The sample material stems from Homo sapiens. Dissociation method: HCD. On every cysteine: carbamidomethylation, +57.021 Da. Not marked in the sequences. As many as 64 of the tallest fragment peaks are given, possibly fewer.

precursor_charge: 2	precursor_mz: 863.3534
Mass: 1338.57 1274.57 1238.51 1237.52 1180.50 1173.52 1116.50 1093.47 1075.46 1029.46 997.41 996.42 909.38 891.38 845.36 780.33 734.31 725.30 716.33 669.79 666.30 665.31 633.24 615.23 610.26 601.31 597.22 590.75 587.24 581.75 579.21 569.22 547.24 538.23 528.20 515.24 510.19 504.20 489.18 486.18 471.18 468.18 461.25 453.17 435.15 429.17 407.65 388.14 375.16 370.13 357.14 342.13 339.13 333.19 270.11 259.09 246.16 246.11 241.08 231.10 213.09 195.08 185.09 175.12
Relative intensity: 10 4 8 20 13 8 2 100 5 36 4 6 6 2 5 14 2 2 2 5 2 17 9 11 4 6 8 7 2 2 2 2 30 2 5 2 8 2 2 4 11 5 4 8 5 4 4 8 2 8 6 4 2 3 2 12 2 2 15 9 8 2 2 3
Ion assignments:
- 175.12: y1 +R
- 246.16: y2 +A
- 333.19: y3 +S
- 461.25: y4 +Q
- 665.31: y6 +GM(+15.99)
- 780.33: y7 +D
- 909.38: y8 +E
- 996.42: y9 +S
- 1093.47: y10 +P
- 547.24: y10^2+
- 1180.50: y11 +S
- 590.75: y11^2+
- 1237.52: y12 +G
- 1338.57: y13 +T
- 669.79: y13^2+
- 734.31: y14^2+ +E
- 259.09: b2 +EE
- 388.14: b3 +E
- 489.18: b4 +T
- 633.24: b6 +GS
- 601.31: y6-CH4SO
- 1029.46: y10-CH4SO
- 1075.46: y10-H2O
- 515.24: y10-CH4SO^2+
- 538.23: y10-H2O^2+
- 1116.50: y11-CH4SO
- 581.75: y11-H2O^2+
- 1173.52: y12-CH4SO
- 610.26: y12-H2O^2+
- 1274.57: y13-CH4SO
- 725.30: y14-H2O^2+
- 241.08: b2-H2O
- 370.13: b3-H2O
- 471.18: b4-H2O
- 528.20: b5-H2O
- 615.23: b6-H2O
- 231.10: a2
- 185.09: int. SP
- 246.11: int. TGS
- 375.16: int. ETGS
- 429.17: int. PSED
- 486.18: int. PSEDG
Peptide call: EEETGSPSEDGM(+15.99)QSAR
Match probability: 99%
PTMs: oxidation on M12; Theoretical neutral mass: 1724.6795 Da; Matched intensity: 82%; Cleavages seen: 13 of 15; Source protein: Periodic tryptophan protein 1 homolog (PWP1, Q13610); Order not shown by the fragments: G11-M12